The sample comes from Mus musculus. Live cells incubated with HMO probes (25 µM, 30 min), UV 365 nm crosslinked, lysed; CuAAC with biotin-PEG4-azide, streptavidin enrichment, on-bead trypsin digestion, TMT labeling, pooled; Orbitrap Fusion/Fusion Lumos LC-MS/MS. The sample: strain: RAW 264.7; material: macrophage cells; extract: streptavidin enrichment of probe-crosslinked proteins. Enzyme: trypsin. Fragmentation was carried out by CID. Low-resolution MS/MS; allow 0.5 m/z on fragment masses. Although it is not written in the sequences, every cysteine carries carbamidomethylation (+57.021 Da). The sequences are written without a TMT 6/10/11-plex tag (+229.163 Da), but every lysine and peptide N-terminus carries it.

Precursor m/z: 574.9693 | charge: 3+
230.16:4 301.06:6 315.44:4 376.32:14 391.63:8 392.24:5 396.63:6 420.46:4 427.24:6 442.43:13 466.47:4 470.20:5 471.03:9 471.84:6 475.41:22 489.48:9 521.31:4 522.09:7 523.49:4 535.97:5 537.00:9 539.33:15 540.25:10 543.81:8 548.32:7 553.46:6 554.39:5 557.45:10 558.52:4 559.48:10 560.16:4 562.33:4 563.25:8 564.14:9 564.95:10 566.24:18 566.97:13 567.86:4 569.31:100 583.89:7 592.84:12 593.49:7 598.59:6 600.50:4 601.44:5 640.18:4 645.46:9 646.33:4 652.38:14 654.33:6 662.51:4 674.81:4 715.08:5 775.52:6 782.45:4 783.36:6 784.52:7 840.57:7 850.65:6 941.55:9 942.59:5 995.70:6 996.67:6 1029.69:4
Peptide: MGNLHTWDGPLPR - 0.90
Modified residues: only the fixed ones
Formula: C74[13C]4H120N21[15N]O20S
Monoisotopic mass: 1721.8874 Da
Precursor mass error: -0.8 ppm
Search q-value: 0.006
Source protein: Alpha-N-acetylglucosaminidase (Naglu, O88325)
Order not shown by the fragments: M1-L4, G9-R13
Matched peaks: b5^2 at 391.63 | b6^2 at 442.43 | y5 at 539.33 | precursor-H2O^3 at 569.31 | b8^2 at 592.84 | b4 at 645.46 | b4 iso1 at 646.33 | y6 at 654.33 | b5 at 782.45 | y7 at 840.57 | y8 at 941.55 | y8 iso1 at 942.59